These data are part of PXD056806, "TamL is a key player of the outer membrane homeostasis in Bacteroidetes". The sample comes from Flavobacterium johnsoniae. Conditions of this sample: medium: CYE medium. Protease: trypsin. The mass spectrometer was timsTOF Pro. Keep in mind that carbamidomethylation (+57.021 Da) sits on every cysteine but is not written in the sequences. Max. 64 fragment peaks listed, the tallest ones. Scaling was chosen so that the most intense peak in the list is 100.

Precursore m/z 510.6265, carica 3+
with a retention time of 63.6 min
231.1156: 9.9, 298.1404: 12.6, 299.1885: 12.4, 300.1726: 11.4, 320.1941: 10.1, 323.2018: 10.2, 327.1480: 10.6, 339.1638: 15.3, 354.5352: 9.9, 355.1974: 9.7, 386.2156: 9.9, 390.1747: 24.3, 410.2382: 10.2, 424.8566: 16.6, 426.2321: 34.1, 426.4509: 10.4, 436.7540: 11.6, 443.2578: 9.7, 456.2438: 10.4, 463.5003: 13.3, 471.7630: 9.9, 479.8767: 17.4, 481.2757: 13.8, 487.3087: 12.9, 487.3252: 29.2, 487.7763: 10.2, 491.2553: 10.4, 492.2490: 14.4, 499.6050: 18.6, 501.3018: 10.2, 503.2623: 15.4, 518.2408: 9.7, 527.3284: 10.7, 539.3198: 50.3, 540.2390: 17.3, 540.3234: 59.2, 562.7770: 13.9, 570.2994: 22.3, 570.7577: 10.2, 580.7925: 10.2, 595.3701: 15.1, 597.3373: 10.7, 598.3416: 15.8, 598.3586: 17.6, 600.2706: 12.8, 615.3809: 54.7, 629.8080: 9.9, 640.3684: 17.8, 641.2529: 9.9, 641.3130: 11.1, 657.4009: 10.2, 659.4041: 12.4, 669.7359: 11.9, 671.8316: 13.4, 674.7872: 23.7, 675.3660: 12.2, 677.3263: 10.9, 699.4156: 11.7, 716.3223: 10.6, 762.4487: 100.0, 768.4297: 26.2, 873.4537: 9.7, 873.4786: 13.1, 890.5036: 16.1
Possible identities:
1. KPEAITQFQNILK - 99%
Chemical formula: C70H116N18O20
Backbone bonds with an ion: 7 of 12
Organism: Flavobacterium johnsoniae
Measured neutral mass: 1528.858 Da
Order not fixed by the main ion series: K1-E3, N10-K13
Annotation:
| m/z | ion |
|---|---|
| 298.1404 | int(PEA) |
| 355.1974 | b3 |
| 390.1747 | int(FQN) |
| 426.2321 | b4 |
| 487.3252 | y4 |
| 487.7763 | y8-NH3(2+) |
| 503.2623 | int(FQNI) |
| 539.3198 | b5 |
| 570.2994 | b10-H2O(2+) |
| 598.3586 | y5-NH3 |
| 615.3809 | y5 |
| 640.3684 | b6 |
| 762.4487 | y6 |
| 768.4297 | b7 |
| 873.4786 | y7-NH3 |
| 890.5036 | y7 |